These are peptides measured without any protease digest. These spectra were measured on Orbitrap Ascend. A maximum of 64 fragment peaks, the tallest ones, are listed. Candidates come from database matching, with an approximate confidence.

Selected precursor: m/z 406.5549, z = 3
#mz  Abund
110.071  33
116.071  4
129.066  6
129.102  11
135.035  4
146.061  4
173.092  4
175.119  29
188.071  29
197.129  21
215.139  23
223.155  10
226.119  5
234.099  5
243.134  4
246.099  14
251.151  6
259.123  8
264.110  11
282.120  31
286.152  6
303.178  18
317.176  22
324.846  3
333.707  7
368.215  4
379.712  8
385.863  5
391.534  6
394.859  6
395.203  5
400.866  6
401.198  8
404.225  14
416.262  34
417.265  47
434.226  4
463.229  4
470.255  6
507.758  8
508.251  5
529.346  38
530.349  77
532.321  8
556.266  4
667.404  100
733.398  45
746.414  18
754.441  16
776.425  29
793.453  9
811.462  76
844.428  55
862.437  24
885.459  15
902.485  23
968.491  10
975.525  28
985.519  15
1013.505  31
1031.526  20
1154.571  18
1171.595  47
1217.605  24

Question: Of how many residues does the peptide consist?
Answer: Its length is 10 residues.

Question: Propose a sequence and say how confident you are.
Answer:
1) EILESNKTQR (confidence 0.99)

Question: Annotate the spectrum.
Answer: y7-H2O at 844.428 | y6 at 733.398 | y1 at 175.119 | y8 at 975.525 | y7 at 862.437 | a2 at 215.139 | y2 at 303.178 | y3 at 404.225 | y4 at 532.321 | y2-NH3 at 286.152 | b2 at 243.134

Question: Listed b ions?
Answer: b2.

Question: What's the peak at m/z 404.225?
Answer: m/z: 404.225 | Ion: y3 | Description: the last 3 residues (TQR), charge 1+